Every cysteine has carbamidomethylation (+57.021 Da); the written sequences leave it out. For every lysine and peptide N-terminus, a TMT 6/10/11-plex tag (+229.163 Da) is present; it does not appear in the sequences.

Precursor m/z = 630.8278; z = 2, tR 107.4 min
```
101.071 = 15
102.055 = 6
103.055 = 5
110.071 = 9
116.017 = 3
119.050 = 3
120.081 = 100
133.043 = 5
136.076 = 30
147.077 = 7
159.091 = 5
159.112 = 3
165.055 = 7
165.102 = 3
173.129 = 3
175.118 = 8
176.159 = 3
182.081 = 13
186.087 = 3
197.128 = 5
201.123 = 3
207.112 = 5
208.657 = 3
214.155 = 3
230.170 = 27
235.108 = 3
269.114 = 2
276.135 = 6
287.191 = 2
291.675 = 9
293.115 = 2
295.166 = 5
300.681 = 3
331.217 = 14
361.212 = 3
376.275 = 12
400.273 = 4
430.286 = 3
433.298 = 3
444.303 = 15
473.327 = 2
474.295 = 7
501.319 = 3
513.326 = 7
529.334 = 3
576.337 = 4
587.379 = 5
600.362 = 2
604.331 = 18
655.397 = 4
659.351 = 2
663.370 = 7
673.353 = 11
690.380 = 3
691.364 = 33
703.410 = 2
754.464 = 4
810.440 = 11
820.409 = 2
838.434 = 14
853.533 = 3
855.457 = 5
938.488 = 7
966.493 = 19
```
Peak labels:
  182.081 y1 +Y
  295.166 y2 +I
  331.217 b1 +T
  444.303 b2 +L
  604.331 b3 +C
  691.364 b4 +S
  838.434 b5 +F
  966.493 b6 +Q
  673.353 b4-H2O
  576.337 a3
  663.370 a4
  810.440 a5
  207.112 internal SF-CO
  235.108 internal SF
  276.135 internal FQ
  101.071 immonium Q
  120.081 immonium F
  133.043 immonium C(cam)
  136.076 immonium Y
  230.170 intact tag
Match: TLCSFQIY - 99%
PTMs: only the fixed ones
Molecular formula: C55[13C]4H90N11[15N]O16S
Calculated mass: 1259.6423 Da
Precursor error: -1.0 ppm
Intensity explained: 65%
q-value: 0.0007
Protein match: Cystatin domain-containing protein (A0A8C0P7S5)
Location: 279-286

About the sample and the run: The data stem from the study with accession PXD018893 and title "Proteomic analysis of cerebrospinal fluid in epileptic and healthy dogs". The sample was taken from Canis lupus familiaris. The sample: material: cerebrospinal fluid. Enzyme used for proteolysis: trypsin. Measured on Q Exactive Plus.